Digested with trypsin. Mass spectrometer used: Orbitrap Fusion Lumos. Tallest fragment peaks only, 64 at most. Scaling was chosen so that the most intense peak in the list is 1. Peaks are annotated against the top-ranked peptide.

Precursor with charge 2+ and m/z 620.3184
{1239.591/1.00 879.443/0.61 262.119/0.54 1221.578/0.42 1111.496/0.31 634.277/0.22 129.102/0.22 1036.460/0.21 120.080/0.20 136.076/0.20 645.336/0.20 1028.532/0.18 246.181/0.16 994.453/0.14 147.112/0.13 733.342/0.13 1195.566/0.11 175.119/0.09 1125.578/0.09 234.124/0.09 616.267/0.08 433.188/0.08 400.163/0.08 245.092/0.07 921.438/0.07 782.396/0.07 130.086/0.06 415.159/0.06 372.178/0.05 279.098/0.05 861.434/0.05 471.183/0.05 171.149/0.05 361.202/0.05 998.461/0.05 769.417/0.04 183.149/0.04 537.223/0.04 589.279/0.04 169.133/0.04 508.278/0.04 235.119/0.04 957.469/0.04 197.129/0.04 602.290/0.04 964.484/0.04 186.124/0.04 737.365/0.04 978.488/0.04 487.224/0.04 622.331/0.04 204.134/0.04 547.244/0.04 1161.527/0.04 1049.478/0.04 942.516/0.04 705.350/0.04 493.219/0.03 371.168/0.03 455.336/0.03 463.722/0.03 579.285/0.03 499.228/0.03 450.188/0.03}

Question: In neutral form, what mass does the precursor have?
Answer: The calculation (m/z − 1.00728) × 2 returns 1238.622 Da.

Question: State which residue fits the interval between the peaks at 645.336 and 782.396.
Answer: The observed gap, 137.060, agrees with the residue mass of histidine (H), 137.059.

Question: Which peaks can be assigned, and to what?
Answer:
m/z 147.112: y1
m/z 246.181: y2
m/z 508.278: y4
m/z 645.336: y5
m/z 782.396: y6
m/z 262.119: b2
m/z 994.453: b8
m/z 129.102: y1-H2O
m/z 130.086: y1-NH3
m/z 861.434: y7-H2O
m/z 245.092: b2-NH3
m/z 234.124: a2
m/z 372.178: PHH internal
m/z 400.163: HFD internal
m/z 499.228: HFDV internal
m/z 537.223: HHFD internal
m/z 634.277: PHHFD internal
m/z 733.342: PHHFDV internal
m/z 120.080: F immonium

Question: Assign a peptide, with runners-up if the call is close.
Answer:
- FNVPHHFDVK | very high, 99%